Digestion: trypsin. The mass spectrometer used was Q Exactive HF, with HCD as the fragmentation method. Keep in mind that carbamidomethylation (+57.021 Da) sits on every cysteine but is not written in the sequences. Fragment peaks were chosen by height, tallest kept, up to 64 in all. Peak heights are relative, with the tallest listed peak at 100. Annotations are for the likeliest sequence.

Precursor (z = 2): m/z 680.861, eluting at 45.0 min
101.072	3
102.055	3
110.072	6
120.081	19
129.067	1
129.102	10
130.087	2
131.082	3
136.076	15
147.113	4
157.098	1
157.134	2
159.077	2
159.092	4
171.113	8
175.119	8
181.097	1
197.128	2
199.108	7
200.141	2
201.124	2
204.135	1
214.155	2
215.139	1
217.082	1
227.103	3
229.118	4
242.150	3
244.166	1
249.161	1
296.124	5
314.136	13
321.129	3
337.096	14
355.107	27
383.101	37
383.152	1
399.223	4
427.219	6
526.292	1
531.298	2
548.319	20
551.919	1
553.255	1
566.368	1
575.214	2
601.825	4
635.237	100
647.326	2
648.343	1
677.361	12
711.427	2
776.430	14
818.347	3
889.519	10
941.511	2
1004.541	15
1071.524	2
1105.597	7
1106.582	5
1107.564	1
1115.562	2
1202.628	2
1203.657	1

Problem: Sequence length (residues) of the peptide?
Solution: 12 residues.

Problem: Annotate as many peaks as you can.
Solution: Imm-E at 102.06, a2 at 131.08, Imm-Y at 136.08, b2 at 159.08, y1 at 175.12, internal-PTD-18 at 296.12, internal-PTD at 314.14, internal-PTDL at 427.22, y4-17 at 531.30, y4 at 548.32, y10^2 at 601.83, y5 at 677.36, y6 at 776.43, y7 at 889.52, y8 at 1004.54, y9 at 1105.60

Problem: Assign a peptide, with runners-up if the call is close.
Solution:
* GTPTDLVEPYLR [very strong, 99%]

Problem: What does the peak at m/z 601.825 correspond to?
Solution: The peak at m/z 601.825 belongs to y10^2, i.e. the last 10 residues (PTDLVEPYLR), charge 2+.